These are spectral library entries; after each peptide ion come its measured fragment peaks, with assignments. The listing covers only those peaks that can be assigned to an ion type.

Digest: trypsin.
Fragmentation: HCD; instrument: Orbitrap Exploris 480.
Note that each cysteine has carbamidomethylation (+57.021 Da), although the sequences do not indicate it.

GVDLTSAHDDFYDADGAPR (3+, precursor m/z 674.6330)
110.071[12] immonium H
120.081[32] immonium F
129.102[100] a2
136.075[50] immonium Y
157.097[36] b2
175.119[18] y1
272.123[36] b3
272.170[11] y2
367.197[16] b4-H2O
385.205[11] b4
400.230[32] y4
515.257[24] y5
586.295[23] y6
689.786[11] y12^2
701.320[34] y7
768.831[9] y14^2
819.346[15] y15^2
864.386[12] y8
933.402[27] y17^2
1011.441[11] b10
1158.511[12] b11
1241.492[11] y11
Confidence: very high

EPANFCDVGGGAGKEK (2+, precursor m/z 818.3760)
129.102[18] y1-H2O
147.113[13] y1
158.093[6] internal AN-CO
186.087[11] internal AN
199.108[13] a2
209.092[11] b2-H2O
227.103[7] b2
258.146[6] y2-H2O
276.155[10] y2
394.171[31] b4-H2O
404.254[7] y3
423.137[7] internal FCD
461.273[13] y4
541.240[61] b5-H2O
559.255[10] b5
589.335[7] y6
646.347[14] y7
669.814[9] y13^2
703.372[66] y8
753.856[17] y15^2
802.442[41] y9
809.369[100] p-H2O^2
816.292[9] b7-H2O
917.467[32] y10
1077.498[59] y11
1224.571[33] y12
1409.650[11] y14
Confidence: very high

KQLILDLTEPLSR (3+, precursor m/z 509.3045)
101.071[6] immonium Q
102.055[25] immonium E
120.081[35] b2-H2O^2
175.119[17] y1
187.144[4] internal LT-CO
197.129[7] internal LT-H2O
199.180[8] internal LI-CO
201.123[10] internal LS
203.102[6] internal TE-CO
215.139[6] internal LT
227.176[4] internal LI
229.118[9] internal LD
231.098[6] internal TE
236.647[19] y4^2
262.151[8] y2
356.221[4] b6^2
370.244[4] b3
375.235[10] y3
455.267[6] y4-NH3
472.287[100] y4
483.329[12] b4
596.410[9] b5
601.332[29] y5
711.439[40] b6
824.521[13] b7
907.560[9] b8-H2O
925.566[7] b8
Confidence: very high